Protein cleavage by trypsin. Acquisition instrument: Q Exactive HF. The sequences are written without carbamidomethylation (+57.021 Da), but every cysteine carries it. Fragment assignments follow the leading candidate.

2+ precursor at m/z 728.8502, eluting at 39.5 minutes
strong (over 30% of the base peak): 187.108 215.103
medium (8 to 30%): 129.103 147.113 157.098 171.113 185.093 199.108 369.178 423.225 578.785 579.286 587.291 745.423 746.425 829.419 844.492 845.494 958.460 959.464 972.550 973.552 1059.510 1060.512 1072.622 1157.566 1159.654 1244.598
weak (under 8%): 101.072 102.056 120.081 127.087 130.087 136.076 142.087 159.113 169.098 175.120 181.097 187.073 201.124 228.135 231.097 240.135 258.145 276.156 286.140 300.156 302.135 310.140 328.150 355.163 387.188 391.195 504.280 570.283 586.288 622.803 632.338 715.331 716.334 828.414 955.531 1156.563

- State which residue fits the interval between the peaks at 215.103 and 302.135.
  For a gap of 87.032, the match is serine (S), with residue mass 87.032.

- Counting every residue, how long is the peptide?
  It contains 12 residues.

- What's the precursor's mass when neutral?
  Neutral mass: 1455.686 Da; formula: (m/z − 1.00728) × 2.

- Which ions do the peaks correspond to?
  y1 +K 147.113 | y2 +E 276.156 | y3 +F 423.225 | y4 +Y 586.288 | y5 +E 715.331 | y6 +L 828.414 | b2 +DV 215.103 | b3 +S 302.135 | y1-H2O 129.103 | y1-NH3 130.087 | y2-H2O 258.145 | a2 187.108 | internal-SPT 286.140 | internal-PTE-H2O 310.140 | internal-PTE 328.150 | internal-PTELE 570.283 | imm. E 102.056 | imm. F 120.081 | imm. Y 136.076

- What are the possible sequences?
  DVSPTELEYFEK
Probability: 99%

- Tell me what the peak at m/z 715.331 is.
  The peak at m/z 715.331 belongs to y5, i.e. the last 5 residues (EYFEK), charge 1+.

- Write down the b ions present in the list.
  b2 and b3.

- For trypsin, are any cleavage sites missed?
  No, none.

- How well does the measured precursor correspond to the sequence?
  Calculated m/z: 728.8457; error: +6.1 ppm.